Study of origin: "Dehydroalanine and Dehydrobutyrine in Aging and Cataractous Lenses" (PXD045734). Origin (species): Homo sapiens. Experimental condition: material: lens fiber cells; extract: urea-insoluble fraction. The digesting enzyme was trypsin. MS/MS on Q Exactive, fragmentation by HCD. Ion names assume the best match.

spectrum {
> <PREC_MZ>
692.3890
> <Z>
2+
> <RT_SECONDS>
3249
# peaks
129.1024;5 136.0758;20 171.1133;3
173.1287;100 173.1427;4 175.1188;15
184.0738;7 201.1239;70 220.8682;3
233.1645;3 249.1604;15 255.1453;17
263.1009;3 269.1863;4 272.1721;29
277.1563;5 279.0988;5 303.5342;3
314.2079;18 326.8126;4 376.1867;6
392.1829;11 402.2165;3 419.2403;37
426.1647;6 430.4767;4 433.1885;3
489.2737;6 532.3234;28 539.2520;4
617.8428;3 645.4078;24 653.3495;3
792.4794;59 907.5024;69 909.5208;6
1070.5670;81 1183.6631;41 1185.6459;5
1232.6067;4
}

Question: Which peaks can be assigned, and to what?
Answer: [(173.1287, "a2"), (1070.5670, "y8"), (201.1239, "b2"), (907.5024, "y7"), (792.4794, "y6"), (419.2403, "y3"), (272.1721, "y2"), (532.3234, "y4"), (645.4078, "y5"), (136.0758, "Imm-Y"), (314.2079, "b3"), (255.1453, "y2-NH3"), (249.1604, "LY-CO internal"), (175.1188, "y1"), (392.1829, "LYD internal"), (376.1867, "DFL internal"), (426.1647, "YDF internal"), (489.2737, "DFLL internal"), (277.1563, "LY internal"), (279.0988, "YD internal"), (539.2520, "LYDF internal"), (402.2165, "y3-NH3"), (263.1009, "DF internal")]

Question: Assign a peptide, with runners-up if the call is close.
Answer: SLLYDFLLFPR
Probability correct: 0.99
Not ruled out: nothing close

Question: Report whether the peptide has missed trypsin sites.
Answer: None present.

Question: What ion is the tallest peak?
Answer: At m/z 173.1287 the ion is a2, which denotes the first 2 residues (SL), charge 1+, minus CO.